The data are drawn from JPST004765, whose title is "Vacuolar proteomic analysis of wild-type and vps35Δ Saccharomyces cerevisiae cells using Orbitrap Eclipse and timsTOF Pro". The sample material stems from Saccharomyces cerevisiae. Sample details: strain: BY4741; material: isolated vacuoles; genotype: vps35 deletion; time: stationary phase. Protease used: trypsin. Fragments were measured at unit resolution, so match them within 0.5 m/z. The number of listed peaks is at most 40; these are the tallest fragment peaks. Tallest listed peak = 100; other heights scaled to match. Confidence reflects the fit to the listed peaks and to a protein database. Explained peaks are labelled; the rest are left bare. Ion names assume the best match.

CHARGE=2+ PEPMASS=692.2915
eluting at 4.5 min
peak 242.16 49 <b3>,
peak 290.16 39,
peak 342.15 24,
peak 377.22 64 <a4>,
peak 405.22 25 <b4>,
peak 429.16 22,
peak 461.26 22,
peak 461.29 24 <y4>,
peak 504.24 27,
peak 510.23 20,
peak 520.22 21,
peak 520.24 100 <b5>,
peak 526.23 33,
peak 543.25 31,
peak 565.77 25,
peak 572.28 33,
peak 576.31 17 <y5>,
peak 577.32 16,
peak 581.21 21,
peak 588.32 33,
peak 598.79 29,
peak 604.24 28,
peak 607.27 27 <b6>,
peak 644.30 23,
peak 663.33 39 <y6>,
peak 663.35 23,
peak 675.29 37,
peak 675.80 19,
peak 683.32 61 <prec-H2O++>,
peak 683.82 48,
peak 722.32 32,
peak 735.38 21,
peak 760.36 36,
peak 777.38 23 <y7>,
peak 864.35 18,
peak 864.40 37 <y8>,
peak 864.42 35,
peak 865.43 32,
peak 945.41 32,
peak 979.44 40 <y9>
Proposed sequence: PGSYDSNSDSAQR
Estimated confidence: 0.99
Modifications: none
Chemical formula: C54H82N18O25
Calculated mass: 1382.5699 Da
Precursor error: -1.0 ppm
Intensity explained: 39%
Source protein: Protein HBT1 (HBT1, Q07653)
Taxon: Saccharomyces cerevisiae
Order not fixed by the main ion series: P1-S3, S10-R13